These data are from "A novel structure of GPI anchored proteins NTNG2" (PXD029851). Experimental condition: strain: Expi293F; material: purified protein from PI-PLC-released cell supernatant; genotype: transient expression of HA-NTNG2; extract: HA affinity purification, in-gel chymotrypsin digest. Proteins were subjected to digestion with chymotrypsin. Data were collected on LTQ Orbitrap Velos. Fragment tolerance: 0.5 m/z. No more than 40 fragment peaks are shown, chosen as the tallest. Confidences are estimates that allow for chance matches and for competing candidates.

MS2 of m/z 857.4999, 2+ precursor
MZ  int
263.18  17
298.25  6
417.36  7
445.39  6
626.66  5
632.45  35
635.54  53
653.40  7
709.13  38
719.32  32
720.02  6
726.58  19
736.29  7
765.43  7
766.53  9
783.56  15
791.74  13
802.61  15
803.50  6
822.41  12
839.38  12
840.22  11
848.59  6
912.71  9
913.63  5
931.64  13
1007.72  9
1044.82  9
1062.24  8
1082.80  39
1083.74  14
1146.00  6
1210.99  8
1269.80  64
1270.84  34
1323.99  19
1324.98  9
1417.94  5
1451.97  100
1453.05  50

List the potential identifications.
ALLFPQIEGIKIQPF, confident, 99%

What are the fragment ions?
y2 = 263.18 | y5 = 632.45 | y7 = 802.61 | y8 = 931.64 | y9 = 1044.82 | y11 = 1269.80 | y11²⁺ = 635.54 | y12²⁺ = 709.13 | y14²⁺ = 822.41 | b3 = 298.25 | b4 = 445.39 | b7 = 783.56 | b8 = 912.71 | b10 = 1082.80 | b11 = 1210.99 | b12 = 1323.99 | b13 = 1451.97 | b13²⁺ = 726.58 | y11-H2O²⁺ = 626.66 | b6-NH3 = 653.40 | b7-NH3 = 766.53 | a4 = 417.36 | parent-H2O²⁺ = 848.59 | y7 iso1 = 803.50 | b10 iso1 = 1083.74 | y11 iso1 = 1270.84 | b12 iso1 = 1324.98 | b13 iso1 = 1453.05

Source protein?
F-box only protein 22 (FBXO22, Q8NEZ5), residues 176 to 190.

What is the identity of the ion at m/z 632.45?
Peak m/z 632.45 -> y5: the last 5 residues (KIQPF), charge 1+.